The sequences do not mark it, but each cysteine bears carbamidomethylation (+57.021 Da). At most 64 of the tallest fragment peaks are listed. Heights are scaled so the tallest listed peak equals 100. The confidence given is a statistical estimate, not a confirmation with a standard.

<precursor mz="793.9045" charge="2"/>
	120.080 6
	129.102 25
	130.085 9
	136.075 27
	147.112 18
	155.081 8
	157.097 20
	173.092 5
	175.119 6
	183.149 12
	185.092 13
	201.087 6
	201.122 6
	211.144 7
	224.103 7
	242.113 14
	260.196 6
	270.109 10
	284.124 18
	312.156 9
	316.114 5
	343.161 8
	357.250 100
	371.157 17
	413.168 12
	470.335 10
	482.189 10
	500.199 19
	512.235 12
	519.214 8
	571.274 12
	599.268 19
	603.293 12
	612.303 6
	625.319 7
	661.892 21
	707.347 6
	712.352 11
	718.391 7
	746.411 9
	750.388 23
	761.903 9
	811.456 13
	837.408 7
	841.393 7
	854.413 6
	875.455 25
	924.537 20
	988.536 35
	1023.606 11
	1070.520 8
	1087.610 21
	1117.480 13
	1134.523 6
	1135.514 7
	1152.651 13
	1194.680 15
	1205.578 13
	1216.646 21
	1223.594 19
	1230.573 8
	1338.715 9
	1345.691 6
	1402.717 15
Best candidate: SPGEEVIEM[+15.9949]EIPLK 0.99
Theoretical neutral mass: 1585.7909 Da
Error: +2.2 ppm
Bonds covered: 12 of 13
Neutral mass: 1585.794 Da
Residues whose order the peaks leave open: M9-E10
Explained peaks: 147.112 y1+, 260.196 y2+, 357.250 y3+, 470.335 y4+, 746.411 y6+, 875.455 y7+, 988.536 y8+, 1087.610 y9+, 1216.646 y10+, 1345.691 y11+, 1402.717 y12+, 750.388 y13++, 185.092 b2+, 242.113 b3+, 371.157 b4+, 500.199 b5+, 599.268 b6+, 712.352 b7+, 841.393 b8+, 1117.480 b10+, 129.102 y1-H2O+, 130.085 y1-NH3+, 811.456 y7-CH4SO+, 924.537 y8-CH4SO+, 1023.606 y9-CH4SO+, 1152.651 y10-CH4SO+, 1338.715 y12-CH4SO+, 718.391 y13-CH4SO++, 224.103 b3-H2O+, 482.189 b5-H2O+, 157.097 a2+, 343.161 a4+, 571.274 a6+, 761.903 p-CH4SO++, 155.081 int. PG, 183.149 int. IP-CO, 211.144 int. IP, 284.124 int. PGE, 316.114 int. GEE, 413.168 int. PGEE, 512.235 int. PGEEV, 519.214 int. IEM[+15.9949]E, 625.319 int. PGEEVI

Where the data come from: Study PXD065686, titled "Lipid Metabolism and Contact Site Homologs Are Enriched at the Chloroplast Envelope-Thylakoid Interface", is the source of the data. Source species: Lathyrus oleraceus. Sample details: material: chloroplast membrane fraction; extract: sucrose gradient membrane fraction, in-gel tryptic digest. Peptides were generated by digestion with trypsin. Instrument of acquisition: Orbitrap Eclipse.